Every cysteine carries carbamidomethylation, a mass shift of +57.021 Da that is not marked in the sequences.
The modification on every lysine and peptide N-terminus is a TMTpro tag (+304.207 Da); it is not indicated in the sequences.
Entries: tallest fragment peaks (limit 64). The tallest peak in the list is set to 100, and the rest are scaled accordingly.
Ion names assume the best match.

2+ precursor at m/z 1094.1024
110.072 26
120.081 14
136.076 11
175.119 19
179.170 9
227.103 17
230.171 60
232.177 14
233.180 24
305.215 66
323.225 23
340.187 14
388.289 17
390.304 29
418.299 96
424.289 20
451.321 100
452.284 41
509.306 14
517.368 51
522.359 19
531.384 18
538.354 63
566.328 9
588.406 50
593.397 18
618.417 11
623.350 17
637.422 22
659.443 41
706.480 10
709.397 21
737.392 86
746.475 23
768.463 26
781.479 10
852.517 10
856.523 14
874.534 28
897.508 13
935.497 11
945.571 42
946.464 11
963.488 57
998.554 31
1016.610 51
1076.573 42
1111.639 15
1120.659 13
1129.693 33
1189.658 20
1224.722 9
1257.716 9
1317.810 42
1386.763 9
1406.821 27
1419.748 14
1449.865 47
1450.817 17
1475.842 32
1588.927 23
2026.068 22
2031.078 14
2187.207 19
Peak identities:
451.321	y1 +K
538.354	y2 +S
637.422	y3 +V
768.463	y4 +M
897.508	y5 +Q(+0.98)
998.554	y6 +T
1111.639	y7 +L
1224.722	y8 +L
1450.817	y10 +PE
452.284	b1 +F
509.306	b2 +G
566.328	b3 +G
623.350	b4 +G
737.392	b5 +N
963.488	b7 +PE
1076.573	b8 +L
1189.658	b9 +L
1419.748	b11 +TQ(+0.98)
946.464	b7-NH3
424.289	a1
709.397	a5
935.497	a7
2187.207	parent
340.187	PEL internal
120.081	imm. F
305.215	whole tag
Assignment: FGGGNPELLTQ(+0.98)MVSK (near certain, 99%)
Mods: deamidation on Q11; Formula: C85[13C]14H161N19[15N]4O29S; Intensity explained: 43%; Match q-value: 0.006; Order not fixed by the main ion series: P6-E7

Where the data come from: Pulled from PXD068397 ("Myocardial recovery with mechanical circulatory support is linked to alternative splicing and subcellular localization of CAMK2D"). This sample is of Homo sapiens origin. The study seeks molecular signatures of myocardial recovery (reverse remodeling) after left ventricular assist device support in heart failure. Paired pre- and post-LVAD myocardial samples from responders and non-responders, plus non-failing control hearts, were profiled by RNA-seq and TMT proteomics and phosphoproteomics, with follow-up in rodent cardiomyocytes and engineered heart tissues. Heart tissue reduced/alkylated (TCEP, chloroacetamide), SP3 Lys-C/trypsin digestion, TiO2 then Fe-NTA phosphopeptide enrichment, TMTpro labelling, high-pH reversed-phase fractionation into 12 fractions, nanoLC C18 on Q Exactive HF-X, DDA top15 HCD. The protein sample was treated with trypsin for digestion. Recorded on Q Exactive HF-X. Peaks come from MaxQuant's processed lists, in which most multiply charged fragments are given as 1+.